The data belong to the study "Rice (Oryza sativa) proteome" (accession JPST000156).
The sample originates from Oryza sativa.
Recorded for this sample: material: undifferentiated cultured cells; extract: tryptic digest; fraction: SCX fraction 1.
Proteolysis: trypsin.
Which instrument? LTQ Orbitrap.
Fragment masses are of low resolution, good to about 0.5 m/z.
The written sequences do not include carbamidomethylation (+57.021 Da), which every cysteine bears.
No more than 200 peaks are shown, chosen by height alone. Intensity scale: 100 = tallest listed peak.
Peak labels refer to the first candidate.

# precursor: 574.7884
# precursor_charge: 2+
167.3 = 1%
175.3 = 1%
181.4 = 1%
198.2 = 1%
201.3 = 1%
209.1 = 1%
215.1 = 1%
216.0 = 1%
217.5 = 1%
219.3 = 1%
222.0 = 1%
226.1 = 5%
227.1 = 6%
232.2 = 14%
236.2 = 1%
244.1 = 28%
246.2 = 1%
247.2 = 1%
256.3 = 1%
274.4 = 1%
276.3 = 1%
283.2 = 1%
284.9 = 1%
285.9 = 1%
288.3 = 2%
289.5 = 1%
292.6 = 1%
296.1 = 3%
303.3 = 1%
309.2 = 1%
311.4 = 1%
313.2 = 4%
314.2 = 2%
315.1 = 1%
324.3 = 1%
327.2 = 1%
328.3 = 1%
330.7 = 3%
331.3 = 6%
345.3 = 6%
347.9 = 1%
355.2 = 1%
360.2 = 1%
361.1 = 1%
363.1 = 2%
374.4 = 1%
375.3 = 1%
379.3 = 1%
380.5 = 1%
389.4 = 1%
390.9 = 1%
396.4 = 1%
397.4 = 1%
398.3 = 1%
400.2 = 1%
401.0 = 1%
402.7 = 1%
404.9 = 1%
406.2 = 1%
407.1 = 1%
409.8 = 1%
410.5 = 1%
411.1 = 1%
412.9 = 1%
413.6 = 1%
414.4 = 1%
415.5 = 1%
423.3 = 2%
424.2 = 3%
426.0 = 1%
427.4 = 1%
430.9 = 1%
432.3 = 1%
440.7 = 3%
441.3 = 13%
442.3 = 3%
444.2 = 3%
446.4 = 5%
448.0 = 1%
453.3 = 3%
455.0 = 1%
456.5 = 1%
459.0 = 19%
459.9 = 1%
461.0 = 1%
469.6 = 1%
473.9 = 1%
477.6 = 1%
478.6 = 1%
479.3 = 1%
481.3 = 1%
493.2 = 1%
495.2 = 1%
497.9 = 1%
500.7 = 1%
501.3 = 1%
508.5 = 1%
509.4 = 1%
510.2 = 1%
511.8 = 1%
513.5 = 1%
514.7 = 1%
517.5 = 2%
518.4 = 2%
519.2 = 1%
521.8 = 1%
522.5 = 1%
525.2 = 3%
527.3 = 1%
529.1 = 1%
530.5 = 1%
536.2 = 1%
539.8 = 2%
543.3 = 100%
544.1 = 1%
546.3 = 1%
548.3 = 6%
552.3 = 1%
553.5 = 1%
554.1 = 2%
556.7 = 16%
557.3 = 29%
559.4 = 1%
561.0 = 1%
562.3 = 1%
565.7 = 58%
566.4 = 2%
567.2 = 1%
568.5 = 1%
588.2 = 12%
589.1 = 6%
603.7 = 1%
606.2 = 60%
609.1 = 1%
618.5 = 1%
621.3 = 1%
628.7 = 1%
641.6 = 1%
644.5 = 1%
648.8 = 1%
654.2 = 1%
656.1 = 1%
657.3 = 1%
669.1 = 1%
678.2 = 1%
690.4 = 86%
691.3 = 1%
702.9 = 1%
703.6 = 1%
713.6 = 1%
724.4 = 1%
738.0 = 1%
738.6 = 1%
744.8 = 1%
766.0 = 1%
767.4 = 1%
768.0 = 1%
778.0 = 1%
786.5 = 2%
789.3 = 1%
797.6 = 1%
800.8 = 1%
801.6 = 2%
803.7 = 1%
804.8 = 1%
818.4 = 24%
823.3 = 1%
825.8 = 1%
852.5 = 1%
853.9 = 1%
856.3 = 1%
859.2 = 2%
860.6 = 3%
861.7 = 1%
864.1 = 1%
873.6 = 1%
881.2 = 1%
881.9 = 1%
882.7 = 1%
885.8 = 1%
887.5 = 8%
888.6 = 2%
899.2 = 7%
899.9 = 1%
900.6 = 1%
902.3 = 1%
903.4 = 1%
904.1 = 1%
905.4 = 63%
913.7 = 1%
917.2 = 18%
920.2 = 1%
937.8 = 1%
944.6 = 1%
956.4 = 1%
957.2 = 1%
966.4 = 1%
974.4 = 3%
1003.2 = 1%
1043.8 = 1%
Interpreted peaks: y2 232.2, y3 345.3, y4 446.4, y5 543.3, y6 690.4, y7 818.4, y8 905.4, y8++ 453.3, y9++ 517.5, b2 244.1, b3 331.3, b4 459.0, b5 606.2, b8 917.2, b9 974.4, y5-H2O 525.2, y8-H2O 887.5, b2-H2O 226.1, b2-NH3 227.1, b3-H2O 313.2, b4-H2O 441.3, b5-H2O 588.2, b7-H2O 786.5, p-H2O++ 565.7, b4 M+1 459.9, y6 M+1 691.3, y8-H2O M+1 888.6
Candidate: DQSQFPTLGR - very high, 99%
Modified residues: none; Formula: C49H77N15O17; Calculated monoisotopic mass: 1147.5622 Da; Intensity explained: 74%; Residues whose order the peaks leave open: none